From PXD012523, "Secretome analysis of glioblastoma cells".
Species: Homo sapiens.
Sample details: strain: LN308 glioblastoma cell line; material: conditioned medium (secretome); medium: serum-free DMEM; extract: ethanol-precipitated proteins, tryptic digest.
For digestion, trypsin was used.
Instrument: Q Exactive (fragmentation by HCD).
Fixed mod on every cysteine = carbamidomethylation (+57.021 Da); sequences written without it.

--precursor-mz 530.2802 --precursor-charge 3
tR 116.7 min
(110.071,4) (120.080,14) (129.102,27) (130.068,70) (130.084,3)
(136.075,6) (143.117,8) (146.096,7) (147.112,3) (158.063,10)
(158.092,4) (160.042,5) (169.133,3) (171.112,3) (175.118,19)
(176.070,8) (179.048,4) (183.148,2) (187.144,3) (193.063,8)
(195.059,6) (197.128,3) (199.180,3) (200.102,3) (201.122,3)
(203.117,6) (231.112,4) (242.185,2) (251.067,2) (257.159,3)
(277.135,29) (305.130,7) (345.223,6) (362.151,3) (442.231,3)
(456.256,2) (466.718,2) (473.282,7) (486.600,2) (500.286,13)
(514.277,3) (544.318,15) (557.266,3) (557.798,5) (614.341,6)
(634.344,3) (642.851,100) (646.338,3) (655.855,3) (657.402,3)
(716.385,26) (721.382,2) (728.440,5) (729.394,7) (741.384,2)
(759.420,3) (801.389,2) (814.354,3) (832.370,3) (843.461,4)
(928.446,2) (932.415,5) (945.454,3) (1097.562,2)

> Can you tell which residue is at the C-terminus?
Arginine, i.e. R.

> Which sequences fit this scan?
[+26.0157]-MFGIDRDAIAQAVR
Confidence: 90%

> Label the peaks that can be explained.
* 175.12 = y1
* 345.22 = y3
* 473.28 = y4
* 544.32 = y5
* 657.40 = y6
* 728.44 = y7
* 843.46 = y8
* 500.29 = y9++
* 557.80 = y10++
* 614.34 = y11++
* 642.85 = y12++
* 716.39 = y13++
* 158.06 = b1
* 305.13 = b2
* 362.15 = b3
* 466.72 = b8++
* 158.09 = y1-NH3
* 257.16 = y2-NH3
* 456.26 = y4-NH3
* 1097.56 = y10-NH3
* 634.34 = y12-NH3++
* 130.07 = a1
* 277.14 = a2
* 143.12 = GI-CO internal
* 171.11 = GI internal
* 200.10 = AQ internal
* 120.08 = imm(F)